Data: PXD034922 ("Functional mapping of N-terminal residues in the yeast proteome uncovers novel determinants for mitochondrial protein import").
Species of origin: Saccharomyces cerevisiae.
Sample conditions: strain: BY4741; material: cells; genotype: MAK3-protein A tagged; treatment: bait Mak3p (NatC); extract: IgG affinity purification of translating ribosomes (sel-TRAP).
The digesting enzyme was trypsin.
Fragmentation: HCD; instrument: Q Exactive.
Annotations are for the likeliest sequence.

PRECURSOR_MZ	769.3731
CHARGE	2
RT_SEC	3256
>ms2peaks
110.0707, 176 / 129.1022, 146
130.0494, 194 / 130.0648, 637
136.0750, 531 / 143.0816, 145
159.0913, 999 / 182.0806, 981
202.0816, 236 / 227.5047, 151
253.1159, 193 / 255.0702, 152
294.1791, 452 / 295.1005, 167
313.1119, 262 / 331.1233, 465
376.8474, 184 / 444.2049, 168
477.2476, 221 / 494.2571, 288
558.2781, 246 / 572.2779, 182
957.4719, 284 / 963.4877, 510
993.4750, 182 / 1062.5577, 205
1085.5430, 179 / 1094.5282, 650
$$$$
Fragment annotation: 129.1022 = y1-H2O | 130.0494 = b1 | 294.1791 = y2 | 313.1119 = b3-H2O | 331.1233 = b3 | 444.2049 = b4 | 494.2571 = y4 | 993.4750 = y8 | 1094.5282 = y9
Suggested sequence: [Acetyl]-SSNLTEEQIAEFK
Chance of being right: 99%
Chemical formula: C66H104N16O26 | Theoretical neutral mass: 1536.7308 Da | Precursor error: +0.6 ppm | Matched intensity: 31% | Backbone bonds with an ion: 6 of 12 | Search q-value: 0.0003 | Source protein: Calmodulin (CMD1, P06787) | Residues: 2-14 | Observed mass: 1536.732 Da